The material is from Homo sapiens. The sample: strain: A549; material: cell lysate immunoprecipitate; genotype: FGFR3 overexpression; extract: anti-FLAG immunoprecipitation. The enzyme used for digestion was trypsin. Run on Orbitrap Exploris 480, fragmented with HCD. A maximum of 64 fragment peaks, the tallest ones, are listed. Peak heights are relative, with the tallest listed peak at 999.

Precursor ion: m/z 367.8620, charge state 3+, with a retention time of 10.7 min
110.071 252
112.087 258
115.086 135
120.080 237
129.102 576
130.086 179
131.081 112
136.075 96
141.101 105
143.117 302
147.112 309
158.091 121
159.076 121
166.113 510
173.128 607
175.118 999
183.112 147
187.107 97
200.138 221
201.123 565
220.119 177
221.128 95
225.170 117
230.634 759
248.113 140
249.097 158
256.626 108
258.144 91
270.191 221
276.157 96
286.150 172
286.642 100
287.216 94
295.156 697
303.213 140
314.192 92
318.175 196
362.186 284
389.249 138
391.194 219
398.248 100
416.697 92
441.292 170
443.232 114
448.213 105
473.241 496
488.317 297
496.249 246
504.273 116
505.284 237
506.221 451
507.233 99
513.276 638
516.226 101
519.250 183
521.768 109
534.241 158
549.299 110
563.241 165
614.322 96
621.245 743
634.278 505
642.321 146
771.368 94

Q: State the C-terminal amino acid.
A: Arginine (R)

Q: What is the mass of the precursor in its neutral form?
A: M = (m/z − 1.00728) × 3 = 1100.564 Da.

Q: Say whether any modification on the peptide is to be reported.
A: No.

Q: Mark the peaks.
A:
- 175.118: y1
- 166.113: y2^2
- 230.634: y3^2
- 295.156: y4^2
- 416.697: y6^2
- 473.241: y7^2
- 270.191: b2
- 398.248: b3
- 513.276: b4
- 642.321: b5
- 771.368: b6
- 158.091: y1-NH3
- 314.192: y2-NH3
- 443.232: y3-NH3
- 286.150: y4-H2O^2
- 286.642: y4-NH3^2
- 496.249: b4-NH3
- 614.322: a5
- 362.186: precursor-NH3^3
- 112.087: Imm-R-NH3

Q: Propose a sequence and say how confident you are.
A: RLQDEERR
Probability: 99%
Not ruled out: -

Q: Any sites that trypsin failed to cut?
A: 2 found, after R1 and R7.

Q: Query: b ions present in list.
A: b2, b3, b4, b5 and b6.

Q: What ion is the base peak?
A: The m/z 175.118 peak is y1, meaning the last residue (R), charge 1+.

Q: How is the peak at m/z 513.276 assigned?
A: Identity of m/z 513.276: b4 - the first 4 residues (RLQD), charge 1+.